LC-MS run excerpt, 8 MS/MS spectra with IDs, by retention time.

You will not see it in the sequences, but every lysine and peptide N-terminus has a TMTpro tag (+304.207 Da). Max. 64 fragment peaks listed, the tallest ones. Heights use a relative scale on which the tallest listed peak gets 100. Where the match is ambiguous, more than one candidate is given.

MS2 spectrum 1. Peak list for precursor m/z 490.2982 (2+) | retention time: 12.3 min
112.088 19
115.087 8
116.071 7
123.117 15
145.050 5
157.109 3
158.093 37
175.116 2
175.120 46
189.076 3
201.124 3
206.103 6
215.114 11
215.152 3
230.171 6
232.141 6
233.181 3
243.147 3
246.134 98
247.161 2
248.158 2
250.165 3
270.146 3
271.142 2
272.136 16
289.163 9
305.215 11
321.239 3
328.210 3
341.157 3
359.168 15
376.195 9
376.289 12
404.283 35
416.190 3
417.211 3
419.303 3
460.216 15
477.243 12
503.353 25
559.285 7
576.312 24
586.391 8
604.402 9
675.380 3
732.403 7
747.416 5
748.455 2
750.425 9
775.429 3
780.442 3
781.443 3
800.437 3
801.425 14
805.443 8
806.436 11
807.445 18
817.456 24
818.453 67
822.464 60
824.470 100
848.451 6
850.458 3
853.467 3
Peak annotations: [(112.09, "R-NH3 immonium"), (157.11, "y1-H2O"), (158.09, "y1-NH3"), (175.12, "y1"), (215.11, "y2-NH3"), (232.14, "y2"), (272.14, "y3-NH3"), (289.16, "y3"), (305.22, "intact tag"), (359.17, "y4-NH3"), (376.20, "y4"), (376.29, "a1"), (404.28, "b1"), (460.22, "y5-NH3"), (477.24, "y5"), (503.35, "b2"), (559.29, "y6-NH3"), (576.31, "y6"), (586.39, "b3-H2O"), (604.40, "b3"), (748.46, "b5")]
Best candidate: VVTSGGR [0.99]
Source protein: Trifunctional purine biosynthetic protein adenosine-3 (Gart, Q64737); Order not fixed by the main ion series: none

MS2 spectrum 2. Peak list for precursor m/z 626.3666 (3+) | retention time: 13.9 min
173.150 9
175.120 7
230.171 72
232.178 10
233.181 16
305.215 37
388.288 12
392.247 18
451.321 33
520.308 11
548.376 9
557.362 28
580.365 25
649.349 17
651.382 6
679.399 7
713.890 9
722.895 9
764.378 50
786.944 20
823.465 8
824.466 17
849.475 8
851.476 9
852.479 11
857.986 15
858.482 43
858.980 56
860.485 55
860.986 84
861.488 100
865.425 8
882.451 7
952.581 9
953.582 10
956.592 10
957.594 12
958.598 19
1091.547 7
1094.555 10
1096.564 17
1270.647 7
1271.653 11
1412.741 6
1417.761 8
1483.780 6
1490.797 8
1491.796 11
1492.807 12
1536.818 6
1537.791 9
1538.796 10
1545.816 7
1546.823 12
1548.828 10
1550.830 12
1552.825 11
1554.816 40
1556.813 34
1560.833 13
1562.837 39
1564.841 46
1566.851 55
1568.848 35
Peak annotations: [(305.22, "intact tag"), (392.25, "b1"), (451.32, "y1"), (520.31, "b2"), (557.36, "y4++"), (580.37, "y2"), (649.35, "b3"), (679.40, "y6++"), (713.89, "b7++"), (764.38, "b4"), (865.43, "b5")]
Best candidate: SQEDTKEK [0.99]
Source protein: Snurportin-1 (Snupn, Q80W37); Order not fixed by the main ion series: none

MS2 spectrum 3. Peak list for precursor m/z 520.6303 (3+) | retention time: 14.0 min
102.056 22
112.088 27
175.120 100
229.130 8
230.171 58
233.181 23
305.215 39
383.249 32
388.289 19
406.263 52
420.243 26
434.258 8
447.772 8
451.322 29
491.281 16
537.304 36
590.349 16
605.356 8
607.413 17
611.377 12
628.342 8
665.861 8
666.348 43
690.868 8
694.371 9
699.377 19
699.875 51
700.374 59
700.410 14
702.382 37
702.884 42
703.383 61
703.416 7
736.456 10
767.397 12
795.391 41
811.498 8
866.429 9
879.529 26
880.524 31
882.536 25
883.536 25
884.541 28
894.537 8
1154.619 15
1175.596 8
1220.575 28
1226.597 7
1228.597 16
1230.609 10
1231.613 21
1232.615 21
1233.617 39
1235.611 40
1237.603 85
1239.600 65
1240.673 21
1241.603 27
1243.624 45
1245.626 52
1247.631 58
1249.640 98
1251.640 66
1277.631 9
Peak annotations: [(102.06, "E immonium"), (112.09, "R-NH3 immonium"), (175.12, "y1"), (305.22, "intact tag"), (383.25, "y4++"), (406.26, "b1"), (447.77, "y5++"), (537.30, "b2"), (666.35, "b3"), (767.40, "a4"), (795.39, "b4"), (866.43, "b5"), (894.54, "y5"), (1154.62, "y7")]
Best candidate: TMEEASKR [0.99]
Source protein: Glycylpeptide N-tetradecanoyltransferase 1 (Nmt1, O70310); Order not fixed by the main ion series: S6-K7

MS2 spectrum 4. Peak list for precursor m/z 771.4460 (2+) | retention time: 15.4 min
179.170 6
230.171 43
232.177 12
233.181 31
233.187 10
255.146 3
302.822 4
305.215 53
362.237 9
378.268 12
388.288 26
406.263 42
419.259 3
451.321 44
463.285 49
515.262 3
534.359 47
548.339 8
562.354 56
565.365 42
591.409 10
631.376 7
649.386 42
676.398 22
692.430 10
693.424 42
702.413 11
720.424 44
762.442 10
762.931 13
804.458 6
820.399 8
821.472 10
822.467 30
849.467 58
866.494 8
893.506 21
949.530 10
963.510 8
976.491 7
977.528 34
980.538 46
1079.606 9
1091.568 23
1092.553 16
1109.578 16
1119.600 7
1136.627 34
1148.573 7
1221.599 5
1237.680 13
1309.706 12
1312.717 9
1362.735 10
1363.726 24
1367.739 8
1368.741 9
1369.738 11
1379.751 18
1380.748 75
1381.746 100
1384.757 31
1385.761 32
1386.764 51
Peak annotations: [(305.22, "intact tag"), (378.27, "a1"), (406.26, "b1"), (451.32, "y1"), (463.29, "b2"), (534.36, "a3"), (548.34, "y2-NH3"), (562.35, "b3"), (565.37, "y2"), (631.38, "b4-H2O"), (649.39, "b4"), (676.40, "y3-NH3"), (692.43, "a5"), (693.42, "y3"), (702.41, "b5-H2O"), (720.42, "b5"), (762.44, "prec-H2O++"), (762.93, "prec-NH3++"), (804.46, "y4-H2O"), (821.47, "a6"), (822.47, "y4"), (849.47, "b6"), (893.51, "y5"), (949.53, "a7"), (963.51, "y6-NH3"), (977.53, "b7"), (980.54, "y6"), (1079.61, "y7"), (1091.57, "b8"), (1119.60, "y8-NH3"), (1136.63, "y8")]
Best candidate: TGVSAEQNK [0.99]
Source protein: Putative ribosome-binding factor A, mitochondrial (Rbfa, Q6P3B9); Order not fixed by the main ion series: none

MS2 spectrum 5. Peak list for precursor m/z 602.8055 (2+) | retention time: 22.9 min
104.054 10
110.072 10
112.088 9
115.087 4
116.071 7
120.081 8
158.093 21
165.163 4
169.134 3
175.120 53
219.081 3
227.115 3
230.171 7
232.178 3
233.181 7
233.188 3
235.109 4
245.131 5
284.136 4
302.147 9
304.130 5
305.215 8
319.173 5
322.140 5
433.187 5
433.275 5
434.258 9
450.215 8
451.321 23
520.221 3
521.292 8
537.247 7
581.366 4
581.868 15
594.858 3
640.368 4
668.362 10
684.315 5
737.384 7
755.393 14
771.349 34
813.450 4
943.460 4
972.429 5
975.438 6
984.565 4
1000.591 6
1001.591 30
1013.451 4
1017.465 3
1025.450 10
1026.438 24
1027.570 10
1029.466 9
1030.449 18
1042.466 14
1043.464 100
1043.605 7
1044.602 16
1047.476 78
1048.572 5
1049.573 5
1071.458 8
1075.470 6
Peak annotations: [(104.05, "M immonium"), (112.09, "R-NH3 immonium"), (120.08, "F immonium"), (158.09, "y1-NH3"), (175.12, "y1"), (302.15, "y3-NH3"), (304.13, "internal SFS-H2O"), (305.22, "intact tag"), (319.17, "y3"), (322.14, "internal SFS"), (433.19, "y4-NH3"), (434.26, "b1"), (450.22, "y4"), (520.22, "y5-NH3"), (521.29, "b2"), (537.25, "y5"), (640.37, "a3"), (668.36, "b3"), (684.32, "y6"), (737.38, "b4-H2O"), (755.39, "b4"), (771.35, "y7"), (943.46, "b6")]
Best candidate: ESFSMGSR [0.99]
Source protein: Seminal vesicle secretory protein 4 (Svs4, P18419); Order not fixed by the main ion series: none

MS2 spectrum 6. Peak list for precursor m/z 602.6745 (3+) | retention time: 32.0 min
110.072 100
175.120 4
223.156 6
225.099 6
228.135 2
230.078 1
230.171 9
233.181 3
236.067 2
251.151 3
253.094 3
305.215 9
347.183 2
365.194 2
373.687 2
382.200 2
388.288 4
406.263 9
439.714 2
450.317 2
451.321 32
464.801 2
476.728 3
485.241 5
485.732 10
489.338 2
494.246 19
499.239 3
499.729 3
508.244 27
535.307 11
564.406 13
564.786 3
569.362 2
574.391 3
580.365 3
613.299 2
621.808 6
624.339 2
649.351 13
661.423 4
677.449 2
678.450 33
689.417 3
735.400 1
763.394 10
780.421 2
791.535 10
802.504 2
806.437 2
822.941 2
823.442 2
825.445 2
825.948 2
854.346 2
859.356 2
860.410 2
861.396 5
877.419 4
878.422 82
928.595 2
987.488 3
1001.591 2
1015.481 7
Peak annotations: [(110.07, "H immonium"), (223.16, "internal HI-CO"), (225.10, "internal DH-CO"), (228.14, "internal IN"), (230.08, "internal ND"), (251.15, "internal HI"), (253.09, "internal DH"), (305.22, "intact tag"), (365.19, "internal HIN"), (406.26, "b1"), (451.32, "y1"), (464.80, "y5++"), (499.24, "b6-H2O++"), (499.73, "b6-NH3++"), (508.24, "b6++"), (535.31, "b2"), (564.41, "y2"), (564.79, "b7++"), (613.30, "b8-NH3++"), (621.81, "b8++"), (649.35, "b3"), (661.42, "y3-NH3"), (678.45, "y3"), (735.40, "a4"), (763.39, "b4"), (791.54, "y4"), (860.41, "b5-H2O"), (861.40, "b5-NH3"), (878.42, "b5"), (928.60, "y5"), (987.49, "a6"), (1015.48, "b6")]
Best candidate: TENNDHINLK [0.99]
Source protein: Small ubiquitin-related modifier 2 (Sumo2, P61957); Order not fixed by the main ion series: none

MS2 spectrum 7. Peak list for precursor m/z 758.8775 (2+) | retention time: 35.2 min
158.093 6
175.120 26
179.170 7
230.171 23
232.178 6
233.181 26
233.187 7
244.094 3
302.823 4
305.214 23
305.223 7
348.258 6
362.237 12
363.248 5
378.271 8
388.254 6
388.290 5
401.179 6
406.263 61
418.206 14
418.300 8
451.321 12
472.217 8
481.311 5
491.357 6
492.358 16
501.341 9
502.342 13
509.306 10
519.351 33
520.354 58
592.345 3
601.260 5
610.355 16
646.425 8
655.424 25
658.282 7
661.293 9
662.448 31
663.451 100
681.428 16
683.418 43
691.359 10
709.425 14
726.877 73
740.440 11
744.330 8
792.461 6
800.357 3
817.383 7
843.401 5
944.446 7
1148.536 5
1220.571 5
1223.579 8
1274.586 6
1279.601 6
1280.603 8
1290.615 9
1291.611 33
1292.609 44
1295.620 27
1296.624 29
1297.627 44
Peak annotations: [(158.09, "y1-NH3"), (175.12, "y1"), (305.21, "intact tag"), (362.24, "b1"), (401.18, "y3-NH3"), (418.21, "y3"), (481.31, "a2"), (509.31, "b2"), (592.35, "b3-H2O"), (610.36, "b3"), (661.29, "y5"), (681.43, "a4"), (709.43, "b4"), (726.88, "prec-CH4SO++"), (744.33, "y6-CH4SO"), (792.46, "b5-CH4SO"), (843.40, "y7-CH4SO"), (944.45, "y8-CH4SO")]
Best candidate: GFTVM[Oxidation]NENER [0.90]
Source protein: Choline-phosphate cytidylyltransferase A (Pcyt1a, P49586); Order not fixed by the main ion series: N6-E7, N8-E9

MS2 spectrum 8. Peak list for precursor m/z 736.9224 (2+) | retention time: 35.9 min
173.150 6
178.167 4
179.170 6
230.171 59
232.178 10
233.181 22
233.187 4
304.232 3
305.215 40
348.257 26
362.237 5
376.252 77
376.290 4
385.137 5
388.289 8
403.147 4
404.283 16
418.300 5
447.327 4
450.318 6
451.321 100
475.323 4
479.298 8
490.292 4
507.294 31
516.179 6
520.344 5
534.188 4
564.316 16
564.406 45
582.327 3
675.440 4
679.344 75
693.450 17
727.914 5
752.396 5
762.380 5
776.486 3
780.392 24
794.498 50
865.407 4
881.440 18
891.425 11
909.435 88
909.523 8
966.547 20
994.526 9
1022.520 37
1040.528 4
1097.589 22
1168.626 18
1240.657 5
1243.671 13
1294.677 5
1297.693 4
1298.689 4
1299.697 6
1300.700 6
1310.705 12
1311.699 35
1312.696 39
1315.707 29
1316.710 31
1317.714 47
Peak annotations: [(305.22, "intact tag"), (348.26, "a1"), (376.25, "b1"), (403.15, "internal GDTE"), (451.32, "y1"), (479.30, "a2"), (507.29, "b2"), (564.32, "b3"), (564.41, "y2"), (675.44, "y3-H2O"), (679.34, "b4"), (693.45, "y3"), (727.91, "prec-H2O++"), (752.40, "a5"), (762.38, "b5-H2O"), (776.49, "y4-H2O"), (780.39, "b5"), (794.50, "y4"), (881.44, "a6"), (891.43, "b6-H2O"), (909.44, "b6"), (909.52, "y5"), (966.55, "y6"), (994.53, "a7"), (1022.52, "b7"), (1097.59, "y7")]
Best candidate: AMGDTEIK [0.99]
Source protein: Coatomer subunit beta' (Copb2, O55029); Order not fixed by the main ion series: none

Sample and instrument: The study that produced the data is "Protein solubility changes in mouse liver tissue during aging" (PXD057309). Sample organism: Mus musculus. The sample: run type: fraction series; material: liver; fraction: 31. Peptides were generated by digestion with trypsin. Tandem mass spectra were obtained on Orbitrap Exploris 480 by means of HCD fragmentation.